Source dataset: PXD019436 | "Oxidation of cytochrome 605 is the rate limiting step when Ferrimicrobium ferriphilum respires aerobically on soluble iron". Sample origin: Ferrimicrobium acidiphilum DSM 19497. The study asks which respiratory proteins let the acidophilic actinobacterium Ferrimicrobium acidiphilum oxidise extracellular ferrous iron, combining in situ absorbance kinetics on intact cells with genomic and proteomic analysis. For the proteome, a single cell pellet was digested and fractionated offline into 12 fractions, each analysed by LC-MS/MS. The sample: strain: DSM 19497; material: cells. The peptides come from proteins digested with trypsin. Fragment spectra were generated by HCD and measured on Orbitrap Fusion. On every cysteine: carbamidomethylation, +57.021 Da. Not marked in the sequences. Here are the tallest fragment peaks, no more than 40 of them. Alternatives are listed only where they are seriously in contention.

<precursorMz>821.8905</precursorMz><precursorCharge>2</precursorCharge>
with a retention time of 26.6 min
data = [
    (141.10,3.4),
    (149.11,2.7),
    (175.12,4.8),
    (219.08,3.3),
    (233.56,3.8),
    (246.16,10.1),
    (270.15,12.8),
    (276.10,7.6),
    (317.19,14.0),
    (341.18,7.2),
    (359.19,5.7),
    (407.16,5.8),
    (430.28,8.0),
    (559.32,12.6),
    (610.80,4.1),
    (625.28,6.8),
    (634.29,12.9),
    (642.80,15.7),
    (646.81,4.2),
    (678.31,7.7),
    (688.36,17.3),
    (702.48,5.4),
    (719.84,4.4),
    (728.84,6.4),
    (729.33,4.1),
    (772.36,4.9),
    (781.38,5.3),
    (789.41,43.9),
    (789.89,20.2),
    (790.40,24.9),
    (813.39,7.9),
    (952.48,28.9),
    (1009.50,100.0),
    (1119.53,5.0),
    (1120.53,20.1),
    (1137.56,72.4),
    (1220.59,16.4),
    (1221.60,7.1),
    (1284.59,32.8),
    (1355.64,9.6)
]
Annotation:
  175.12 y1 +R
  246.16 y2 +A
  317.19 y3 +A
  430.28 y4 +L
  559.32 y5 +E
  688.36 y6 +E
  789.41 y7 +T
  952.48 y8 +Y
  1009.50 y9 +G
  1137.56 y10 +Q
  1284.59 y11 +M[Oxidation]
  642.80 y11++
  678.31 y12++ +A
  728.84 y13++ +T
  772.36 y14++ +S
  359.19 b4
  634.29 b6 +M[Oxidation]Q
  1120.53 y10-NH3
  610.80 y11-CH4SO++
  719.84 y13-H2O++
  270.15 b3-H2O
  341.18 b4-H2O
  219.08 int AM[Oxidation]
  276.10 int M[Oxidation]Q
  407.16 int STAM[Oxidation]
Peptide: VSTAM[Oxidation]QGYTEELAAR
Match confidence: near certain
Mods: oxidation on M5
Molecular formula: C68H111N19O26S
Calculated monoisotopic mass: 1641.7668 Da
Intensity explained: 79%
Bonds covered: 14 of 14
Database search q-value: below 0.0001
Neutral mass: 1641.766 Da
Order not shown by the fragments: none